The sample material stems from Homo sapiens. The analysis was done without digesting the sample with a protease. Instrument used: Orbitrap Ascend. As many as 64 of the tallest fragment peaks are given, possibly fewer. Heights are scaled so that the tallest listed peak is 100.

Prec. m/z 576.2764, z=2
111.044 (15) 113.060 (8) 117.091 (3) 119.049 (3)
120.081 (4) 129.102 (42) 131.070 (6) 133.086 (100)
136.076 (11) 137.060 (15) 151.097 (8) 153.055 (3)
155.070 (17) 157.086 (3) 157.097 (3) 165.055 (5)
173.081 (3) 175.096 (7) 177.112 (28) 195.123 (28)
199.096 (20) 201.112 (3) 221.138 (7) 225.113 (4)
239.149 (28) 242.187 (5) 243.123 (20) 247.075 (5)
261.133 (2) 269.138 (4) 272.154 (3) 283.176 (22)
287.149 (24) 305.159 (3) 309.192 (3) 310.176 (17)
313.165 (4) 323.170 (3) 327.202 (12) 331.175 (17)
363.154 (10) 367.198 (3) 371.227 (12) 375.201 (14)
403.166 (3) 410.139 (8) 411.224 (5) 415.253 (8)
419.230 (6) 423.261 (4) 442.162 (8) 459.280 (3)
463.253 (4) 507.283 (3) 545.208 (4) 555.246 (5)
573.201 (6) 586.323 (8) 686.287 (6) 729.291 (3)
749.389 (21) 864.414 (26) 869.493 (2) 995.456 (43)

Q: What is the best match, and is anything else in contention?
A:
- GVMDYYLKY, confident, 99%

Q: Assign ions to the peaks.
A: y7+ 995.456, a2+ 129.102, y6+ 864.414, y5+ 749.389, y2+ 310.176, y5++ 375.201, imm. Y 136.076, internal-DYY 442.162, y4+ 586.323, internal-MDY 410.139, internal-MDYY 573.201, internal-DYYL 555.246, y3+ 423.261, b4+ 403.166, b2+ 157.097, b6+ 729.291